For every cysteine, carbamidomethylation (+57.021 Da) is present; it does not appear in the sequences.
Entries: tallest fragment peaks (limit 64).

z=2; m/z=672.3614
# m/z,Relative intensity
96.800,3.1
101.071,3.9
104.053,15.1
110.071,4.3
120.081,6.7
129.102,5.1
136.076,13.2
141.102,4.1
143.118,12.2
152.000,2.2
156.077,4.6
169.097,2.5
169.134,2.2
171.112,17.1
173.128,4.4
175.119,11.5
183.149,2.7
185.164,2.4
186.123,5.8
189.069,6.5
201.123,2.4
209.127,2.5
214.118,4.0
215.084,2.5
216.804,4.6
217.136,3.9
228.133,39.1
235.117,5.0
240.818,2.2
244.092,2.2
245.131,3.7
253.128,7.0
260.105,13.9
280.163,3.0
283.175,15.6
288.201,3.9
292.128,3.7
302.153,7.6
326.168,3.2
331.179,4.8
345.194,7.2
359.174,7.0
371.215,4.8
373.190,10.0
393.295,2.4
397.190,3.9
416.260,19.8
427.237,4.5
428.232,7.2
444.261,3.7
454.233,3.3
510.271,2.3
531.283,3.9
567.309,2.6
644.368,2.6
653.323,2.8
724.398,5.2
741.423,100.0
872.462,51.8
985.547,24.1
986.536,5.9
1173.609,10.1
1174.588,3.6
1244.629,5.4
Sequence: VAGMLMPLDQLR (0.99)
Modified residues: none | Mass error: -1.4 ppm | Protein match: Plectin (Plec, P30427) | Location: 2-13 | Taxon: Rattus norvegicus | Residues the ladder does not order: V1-A2
Identified fragments: Imm-Q at 101.071, Imm-M at 104.053, a2 at 143.118, b2 at 171.112, y1 at 175.119, int. GM at 189.069, int. ML-CO at 217.136, b3 at 228.133, int. DQ at 244.092, int. ML at 245.131, int. AGM at 260.105, y2 at 288.201, int. GML at 302.153, int. PLD at 326.168, a4 at 331.179, b4 at 359.174, y6^2 at 371.215, int. AGML at 373.190, y3 at 416.260, y4 at 531.283, int. PLDQL at 567.309, y5 at 644.368, y6-NH3 at 724.398, y6 at 741.423, y7 at 872.462, y8 at 985.547, y10 at 1173.609

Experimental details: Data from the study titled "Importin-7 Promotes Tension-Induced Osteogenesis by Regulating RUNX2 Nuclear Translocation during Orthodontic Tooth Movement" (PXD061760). The sample material stems from Rattus norvegicus. Experimental condition: material: bone marrow mesenchymal stem cells (lysate); pull-down: anti-IPO7 antibody; extract: immunoprecipitate. Digestion was done with trypsin. The spectra were recorded on Q Exactive. The peak lists were processed by MaxQuant, which moves fragments of known charge to their 1+ m/z.